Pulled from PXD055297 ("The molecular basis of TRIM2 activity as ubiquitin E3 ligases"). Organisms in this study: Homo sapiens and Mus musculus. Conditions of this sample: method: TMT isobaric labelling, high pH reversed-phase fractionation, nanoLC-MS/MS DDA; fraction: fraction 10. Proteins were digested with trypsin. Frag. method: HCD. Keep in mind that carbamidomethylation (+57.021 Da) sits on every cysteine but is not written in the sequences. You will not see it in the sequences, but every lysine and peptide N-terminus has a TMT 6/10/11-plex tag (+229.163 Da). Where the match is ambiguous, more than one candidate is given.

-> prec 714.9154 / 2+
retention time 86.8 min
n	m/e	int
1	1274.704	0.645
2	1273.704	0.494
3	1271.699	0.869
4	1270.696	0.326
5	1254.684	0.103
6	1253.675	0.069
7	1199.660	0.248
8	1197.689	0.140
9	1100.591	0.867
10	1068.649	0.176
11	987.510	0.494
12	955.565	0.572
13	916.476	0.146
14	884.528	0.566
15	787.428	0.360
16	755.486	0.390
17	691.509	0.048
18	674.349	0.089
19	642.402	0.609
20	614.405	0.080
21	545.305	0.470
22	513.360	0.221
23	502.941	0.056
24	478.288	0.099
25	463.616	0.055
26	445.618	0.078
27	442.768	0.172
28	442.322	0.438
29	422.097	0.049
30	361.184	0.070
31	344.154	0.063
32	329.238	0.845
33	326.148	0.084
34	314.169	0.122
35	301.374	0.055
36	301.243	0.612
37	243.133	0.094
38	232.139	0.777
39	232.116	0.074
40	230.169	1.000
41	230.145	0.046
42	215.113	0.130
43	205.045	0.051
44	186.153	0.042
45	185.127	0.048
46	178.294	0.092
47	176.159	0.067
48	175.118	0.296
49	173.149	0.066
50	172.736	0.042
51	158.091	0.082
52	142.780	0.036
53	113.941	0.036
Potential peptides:
- VLAELEALEGR | 99%
Monoisotopic mass: 1427.8187 Da; Error: -1.7 ppm; Explained intensity: 71%; Cleavages seen: 10 of 10; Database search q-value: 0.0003; Residues the ladder does not order: none
Interpreted peaks: 158.091 -> y1-NH3; 175.118 -> y1; 185.127 -> int(LA); 215.113 -> y2-NH3; 230.169 -> intact tag; 232.139 -> y2; 243.133 -> int(EL); 301.243 -> a1; 314.169 -> int(LAE); 329.238 -> b1; 344.154 -> y3-NH3; 361.184 -> y3; 442.322 -> b2; 513.360 -> b3; 545.305 -> y5; 614.405 -> a4; 642.402 -> b4; 674.349 -> y6; 755.486 -> b5; 787.428 -> y7; 884.528 -> b6; 916.476 -> y8; 955.565 -> b7; 987.510 -> y9; 1068.649 -> b8; 1100.591 -> y10; 1197.689 -> b9